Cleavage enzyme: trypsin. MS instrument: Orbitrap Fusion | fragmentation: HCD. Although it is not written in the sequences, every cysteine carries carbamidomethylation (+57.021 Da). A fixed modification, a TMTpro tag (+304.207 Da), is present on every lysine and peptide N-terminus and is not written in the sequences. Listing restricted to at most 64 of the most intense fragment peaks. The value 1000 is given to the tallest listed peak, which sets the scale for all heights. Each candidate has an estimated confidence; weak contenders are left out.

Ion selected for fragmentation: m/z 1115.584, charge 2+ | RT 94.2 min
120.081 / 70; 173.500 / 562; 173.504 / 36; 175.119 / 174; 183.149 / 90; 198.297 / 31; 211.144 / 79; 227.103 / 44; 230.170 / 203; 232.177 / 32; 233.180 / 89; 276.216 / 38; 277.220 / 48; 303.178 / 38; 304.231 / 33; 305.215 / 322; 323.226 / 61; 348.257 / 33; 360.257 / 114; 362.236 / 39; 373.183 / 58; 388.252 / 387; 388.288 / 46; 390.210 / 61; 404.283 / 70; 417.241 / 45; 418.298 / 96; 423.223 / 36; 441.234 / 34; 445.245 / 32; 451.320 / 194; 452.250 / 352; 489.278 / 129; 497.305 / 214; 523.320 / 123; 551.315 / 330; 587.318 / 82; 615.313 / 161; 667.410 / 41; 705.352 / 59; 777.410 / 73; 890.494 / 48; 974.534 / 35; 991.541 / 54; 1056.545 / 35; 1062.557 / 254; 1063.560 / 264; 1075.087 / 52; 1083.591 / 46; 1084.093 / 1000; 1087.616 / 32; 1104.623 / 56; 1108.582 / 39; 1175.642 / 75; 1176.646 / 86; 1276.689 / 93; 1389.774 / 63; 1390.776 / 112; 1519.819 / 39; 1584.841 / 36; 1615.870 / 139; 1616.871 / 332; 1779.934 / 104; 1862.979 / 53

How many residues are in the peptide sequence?
Peptide length = 16 residues.

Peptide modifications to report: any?
Yes, specifically oxidation on M1.

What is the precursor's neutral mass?
2229.153 Da [(m/z − 1.00728) × 2].

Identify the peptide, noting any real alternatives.
#1 M[+15.9949]YPELTLPLFSEVSQR, probability 90%

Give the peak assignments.
mz,ion
175.119,y1
303.178,y2
390.210,y3
489.278,y4
705.352,y6
1062.557,y9
1175.642,y10
1276.689,y11
1389.774,y12
1615.870,y14
452.250,b1
615.313,b2
373.183,y3-NH3
551.315,b2-CH4SO
777.410,b4-CH4SO
890.494,b5-CH4SO
991.541,b6-CH4SO
1104.623,b7-CH4SO
587.318,a2
1083.591,precursor-CH4SO(2+)
441.234,PELT internal
445.245,PLFS internal
120.081,F immonium
305.215,whole tag
1063.560,y9 iso1
1176.646,y10 iso1